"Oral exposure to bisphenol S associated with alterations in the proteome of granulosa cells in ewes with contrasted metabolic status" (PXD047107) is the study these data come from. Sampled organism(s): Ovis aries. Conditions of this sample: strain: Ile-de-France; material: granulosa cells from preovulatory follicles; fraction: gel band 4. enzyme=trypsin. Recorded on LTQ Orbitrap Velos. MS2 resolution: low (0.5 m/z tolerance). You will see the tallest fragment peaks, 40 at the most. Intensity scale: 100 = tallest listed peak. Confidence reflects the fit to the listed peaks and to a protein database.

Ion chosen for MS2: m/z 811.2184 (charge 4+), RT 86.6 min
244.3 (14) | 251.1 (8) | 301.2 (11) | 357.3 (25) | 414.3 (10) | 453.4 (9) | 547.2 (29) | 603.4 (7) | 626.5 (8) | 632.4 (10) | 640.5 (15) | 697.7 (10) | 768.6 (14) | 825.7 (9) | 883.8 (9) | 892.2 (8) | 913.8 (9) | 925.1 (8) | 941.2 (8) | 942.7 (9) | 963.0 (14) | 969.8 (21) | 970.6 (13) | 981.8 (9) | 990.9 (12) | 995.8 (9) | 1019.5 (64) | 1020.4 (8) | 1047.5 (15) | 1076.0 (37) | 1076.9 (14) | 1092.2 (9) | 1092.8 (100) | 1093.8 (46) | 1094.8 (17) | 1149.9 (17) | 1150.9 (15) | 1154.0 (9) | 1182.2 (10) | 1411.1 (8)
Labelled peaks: y_2 (244.3), y_3 (357.3), y_6 (640.5), y_7 (768.6), y_9 (995.8), y_10 (1092.8), y_11++ (603.4), b_5++ (301.2), b_17++ (941.2), b_18++ (969.8), b_19++ (1019.5), b_20++ (1076.0), b_23+++ (825.7), b_25+++ (892.2), b_26+++ (925.1), b_27+++ (963.0), y_4-NH3 (453.4), y_10 iso1 (1093.8)
Best match: NDEELNKLLGK[Carbamidomethyl]VTIAQGGVLPNIQAVLLPK (confidence 0.10) or NDEELNK[Carbamidomethyl]LLGKVTIAQGGVLPNIQAVLLPK (confidence 0.10) or [Carbamidomethyl]-NDEELNKLLGKVTIAQGGVLPNIQAVLLPK (confidence 0.10) or anything else (confidence 0.70)
The peaks do not settle the modification site.
Observed mass: 3240.844 Da